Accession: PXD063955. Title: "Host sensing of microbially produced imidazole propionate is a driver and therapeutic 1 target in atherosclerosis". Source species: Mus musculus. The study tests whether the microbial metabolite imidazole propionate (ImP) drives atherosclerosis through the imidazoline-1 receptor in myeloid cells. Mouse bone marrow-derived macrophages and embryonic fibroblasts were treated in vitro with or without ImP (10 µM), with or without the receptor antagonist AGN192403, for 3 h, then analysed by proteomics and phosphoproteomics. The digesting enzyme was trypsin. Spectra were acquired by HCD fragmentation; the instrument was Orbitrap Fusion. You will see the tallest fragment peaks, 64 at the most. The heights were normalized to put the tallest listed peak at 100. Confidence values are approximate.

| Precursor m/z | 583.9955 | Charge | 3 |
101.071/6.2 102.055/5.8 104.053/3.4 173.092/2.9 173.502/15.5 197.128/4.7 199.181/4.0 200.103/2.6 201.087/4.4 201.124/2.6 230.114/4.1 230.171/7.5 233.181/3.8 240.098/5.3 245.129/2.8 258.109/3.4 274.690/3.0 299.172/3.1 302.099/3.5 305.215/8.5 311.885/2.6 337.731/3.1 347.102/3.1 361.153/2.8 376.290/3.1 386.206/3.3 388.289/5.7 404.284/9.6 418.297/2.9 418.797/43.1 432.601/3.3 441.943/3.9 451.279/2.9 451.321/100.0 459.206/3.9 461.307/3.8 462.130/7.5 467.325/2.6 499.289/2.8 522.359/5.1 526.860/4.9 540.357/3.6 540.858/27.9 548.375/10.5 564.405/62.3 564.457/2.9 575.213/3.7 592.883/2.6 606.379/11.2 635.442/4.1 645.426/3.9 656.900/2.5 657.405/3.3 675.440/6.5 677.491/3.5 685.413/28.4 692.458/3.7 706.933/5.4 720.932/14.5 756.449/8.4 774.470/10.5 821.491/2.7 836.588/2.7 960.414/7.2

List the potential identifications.
  VAQSLC[+57.0215]GEDLIIK[+304.2071], 99%

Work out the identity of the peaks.
  451.321 y1
  564.405 y2
  305.215 tag ion
  462.130 int C[+57.0215]GED
  960.414 b9
  101.071 Q immonium
  102.055 E immonium
  302.099 int GED
  677.491 y3
  386.206 b4
  299.172 b3
  347.102 int C[+57.0215]GE
  499.289 b5
  361.153 int SLC[+57.0215]